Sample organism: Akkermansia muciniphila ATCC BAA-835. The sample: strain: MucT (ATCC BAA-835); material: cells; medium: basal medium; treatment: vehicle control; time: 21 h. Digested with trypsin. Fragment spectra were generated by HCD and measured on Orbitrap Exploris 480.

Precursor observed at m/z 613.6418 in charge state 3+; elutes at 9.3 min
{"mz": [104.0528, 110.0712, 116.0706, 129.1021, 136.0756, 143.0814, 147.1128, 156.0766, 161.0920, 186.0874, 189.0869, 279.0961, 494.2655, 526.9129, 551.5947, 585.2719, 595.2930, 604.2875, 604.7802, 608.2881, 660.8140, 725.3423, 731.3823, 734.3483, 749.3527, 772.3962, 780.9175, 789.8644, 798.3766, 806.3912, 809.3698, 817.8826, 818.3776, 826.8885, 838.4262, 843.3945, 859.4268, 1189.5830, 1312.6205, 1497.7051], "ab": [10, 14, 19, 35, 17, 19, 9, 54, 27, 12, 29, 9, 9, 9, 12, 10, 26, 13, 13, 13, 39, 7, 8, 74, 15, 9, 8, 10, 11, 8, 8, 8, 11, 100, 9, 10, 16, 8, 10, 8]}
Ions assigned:
mz,ion
147.1128,y1 +K
806.3912,y7
731.3823,y13^2+
780.9175,y14^2+ +V
838.4262,y15^2+ +D
279.0961,b2 +YD
129.1021,y1-H2O
772.3962,y14-NH3^2+
136.0756,imm. Y
Peptide matches:
1) YDVNKDGKLDSEEKAK [90%]
Chemical formula: C78H127N21O30; Theoretical neutral mass: 1837.9058 Da; Error: -1.2 ppm; Matched intensity: 15%; Backbone bonds with an ion: 5 of 15; Species: Akkermansia muciniphila; Precursor neutral mass: 1837.904 Da